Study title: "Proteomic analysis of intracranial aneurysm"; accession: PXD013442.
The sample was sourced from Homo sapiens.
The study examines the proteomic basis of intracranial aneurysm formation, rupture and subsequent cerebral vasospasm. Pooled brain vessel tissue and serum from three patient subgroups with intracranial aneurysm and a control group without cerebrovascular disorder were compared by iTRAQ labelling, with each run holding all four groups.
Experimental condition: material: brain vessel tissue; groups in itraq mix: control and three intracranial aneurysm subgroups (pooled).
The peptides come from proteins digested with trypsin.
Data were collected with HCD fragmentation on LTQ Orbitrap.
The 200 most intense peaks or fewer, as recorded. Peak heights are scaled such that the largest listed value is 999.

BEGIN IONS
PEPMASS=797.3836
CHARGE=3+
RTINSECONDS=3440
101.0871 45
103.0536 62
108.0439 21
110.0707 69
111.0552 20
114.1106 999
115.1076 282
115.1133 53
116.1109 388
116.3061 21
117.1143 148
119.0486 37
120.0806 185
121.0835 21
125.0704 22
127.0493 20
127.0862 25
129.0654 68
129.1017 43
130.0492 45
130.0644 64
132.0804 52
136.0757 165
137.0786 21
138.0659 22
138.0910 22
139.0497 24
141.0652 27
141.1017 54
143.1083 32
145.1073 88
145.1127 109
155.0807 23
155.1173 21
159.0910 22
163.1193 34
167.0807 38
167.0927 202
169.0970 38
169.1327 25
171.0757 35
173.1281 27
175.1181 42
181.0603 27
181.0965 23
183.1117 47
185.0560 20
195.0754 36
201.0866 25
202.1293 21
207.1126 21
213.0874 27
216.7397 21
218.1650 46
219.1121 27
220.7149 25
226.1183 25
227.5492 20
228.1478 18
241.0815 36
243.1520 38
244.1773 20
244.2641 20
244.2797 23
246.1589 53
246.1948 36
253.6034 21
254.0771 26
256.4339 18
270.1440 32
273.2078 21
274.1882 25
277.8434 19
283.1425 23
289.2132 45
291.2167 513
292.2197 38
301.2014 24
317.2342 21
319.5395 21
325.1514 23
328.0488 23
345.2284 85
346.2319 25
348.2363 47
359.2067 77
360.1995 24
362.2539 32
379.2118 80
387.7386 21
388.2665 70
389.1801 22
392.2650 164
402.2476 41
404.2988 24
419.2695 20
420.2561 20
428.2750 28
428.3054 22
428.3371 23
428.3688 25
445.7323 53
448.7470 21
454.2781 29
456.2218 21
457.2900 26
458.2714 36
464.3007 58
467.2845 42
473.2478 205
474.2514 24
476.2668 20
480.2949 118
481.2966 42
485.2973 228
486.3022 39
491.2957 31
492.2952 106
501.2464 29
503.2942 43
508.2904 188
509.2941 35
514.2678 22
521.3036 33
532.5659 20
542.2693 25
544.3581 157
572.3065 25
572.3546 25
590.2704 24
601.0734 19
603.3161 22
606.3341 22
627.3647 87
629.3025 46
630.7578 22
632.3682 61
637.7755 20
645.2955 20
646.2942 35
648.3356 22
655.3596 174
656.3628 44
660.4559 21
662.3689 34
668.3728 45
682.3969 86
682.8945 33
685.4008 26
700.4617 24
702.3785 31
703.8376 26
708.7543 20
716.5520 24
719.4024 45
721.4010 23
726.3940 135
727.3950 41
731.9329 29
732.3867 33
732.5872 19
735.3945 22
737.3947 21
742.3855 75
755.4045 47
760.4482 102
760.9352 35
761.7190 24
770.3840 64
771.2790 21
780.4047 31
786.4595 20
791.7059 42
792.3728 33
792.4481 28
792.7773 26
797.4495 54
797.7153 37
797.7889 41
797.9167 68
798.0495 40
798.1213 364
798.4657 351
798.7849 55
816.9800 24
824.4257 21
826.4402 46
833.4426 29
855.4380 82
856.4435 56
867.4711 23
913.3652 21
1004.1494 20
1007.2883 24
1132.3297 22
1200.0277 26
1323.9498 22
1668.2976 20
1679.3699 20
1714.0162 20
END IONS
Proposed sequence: (+144.10)-TVYFAEEVQC(+57.02)EGNSFH(+57.02)K(+144.10)
Match probability: 90%
Alternatives: -
Formula: C100[13C]6H156N26[15N]2O33S | Calculated monoisotopic mass: 2389.1252 Da | Error: +1.6 ppm | Explained intensity: 44% | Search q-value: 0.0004 | Source protein: Cysteine and glycine-rich protein 1 (CSRP1, P21291) | Protein's organism: Homo sapiens | Measured neutral mass: 2389.129 Da | Residues the ladder does not order: V8-Q9, C10-E11
Assignments:
110.0707: imm(H)
114.1106: reporter ion
115.1076: reporter ion
115.1133: reporter ion
116.1109: reporter ion
117.1143: reporter ion
120.0806: imm(F)
121.0835: imm(F) 13C
136.0757: imm(Y)
137.0786: imm(Y) 13C
218.1650: a1
243.1520: y2 2+
246.1589: b1
273.2078: y1-H2O
274.1882: y1-NH3
291.2167: y1
292.2197: y1 13C
317.2342: a2
345.2284: b2
346.2319: b2 13C
360.1995: y4 2+
445.7323: y6 2+
467.2845: y2-H2O
480.2949: a3
481.2966: a3 13C
485.2973: y2
486.3022: y2 13C
501.2464: y7-H2O 2+
508.2904: b3
509.2941: b3 13C
590.2704: y8 2+
627.3647: a4
632.3682: y3
645.2955: y9-H2O 2+
655.3596: b4
656.3628: b4 13C
702.3785: y4-NH3
703.8376: y10 2+
719.4024: y4
726.3940: b5
727.3950: b5 13C
791.7059: prec-NH3 3+
833.4426: y5
855.4380: b6
856.4435: b6 13C